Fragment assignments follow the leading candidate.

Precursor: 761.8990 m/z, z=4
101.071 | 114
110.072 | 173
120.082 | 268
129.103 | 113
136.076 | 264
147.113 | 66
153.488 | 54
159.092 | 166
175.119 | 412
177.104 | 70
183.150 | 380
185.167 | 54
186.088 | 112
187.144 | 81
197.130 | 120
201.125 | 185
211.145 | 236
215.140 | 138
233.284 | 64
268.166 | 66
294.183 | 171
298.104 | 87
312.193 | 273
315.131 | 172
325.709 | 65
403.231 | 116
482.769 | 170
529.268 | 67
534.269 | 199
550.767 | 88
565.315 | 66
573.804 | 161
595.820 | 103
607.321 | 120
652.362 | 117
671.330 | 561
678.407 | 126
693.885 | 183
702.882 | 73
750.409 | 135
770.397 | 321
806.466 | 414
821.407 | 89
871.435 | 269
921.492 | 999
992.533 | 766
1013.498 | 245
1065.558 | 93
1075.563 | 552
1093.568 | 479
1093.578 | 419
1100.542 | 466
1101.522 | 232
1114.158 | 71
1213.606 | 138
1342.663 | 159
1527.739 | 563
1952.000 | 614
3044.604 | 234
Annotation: 175.119 is y1, 403.231 is y3, 534.269 is y4, 671.330 is y5, 770.397 is y6, 1013.498 is y8, 1100.542 is y9, 550.767 is y9^2, 1213.606 is y10, 607.321 is y10^2, 1342.663 is y11, 1527.739 is y13, 871.435 is y15^2, 1952.000 is y17, 565.315 is b5, 678.407 is b6, 806.466 is b7, 921.492 is b8, 992.533 is b9, 1093.578 is b10, 595.820 is b11^2, 652.362 is b12^2, 702.882 is b13^2, 1075.563 is b10-18, 693.885 is b13-18^2, 750.409 is b14-18^2, 183.150 is int PL-28, 186.088 is int GQ, 187.144 is int LT-28, 197.130 is int LT-18, 201.125 is int IS, 211.145 is int PL, 215.140 is int LT, 294.183 is int TPL-18, 312.193 is int TPL, 315.131 is int QDA, 101.071 is imm Q, 110.072 is imm H, 159.092 is imm W
Top hit: IGRTHLQDATPLTLGQEISGWVHMLDR
Certainty: 99%
Runners-up: none close
Molecular formula: C133H214N40O40S; Bond coverage: 19 of 26; Protein match: Fumarate hydratase class II (fumC, P07343); Residues: 182-208

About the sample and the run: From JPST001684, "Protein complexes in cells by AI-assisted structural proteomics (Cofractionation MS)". The sample was taken from Bacillus subtilis subsp. subtilis str. 168. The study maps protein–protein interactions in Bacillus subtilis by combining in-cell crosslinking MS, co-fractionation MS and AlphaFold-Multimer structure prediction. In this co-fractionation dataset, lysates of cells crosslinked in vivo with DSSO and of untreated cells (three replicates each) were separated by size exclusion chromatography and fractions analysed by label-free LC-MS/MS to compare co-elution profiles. Experimental condition: strain: 168. The sample was digested using trypsin. Data were collected on Q Exactive.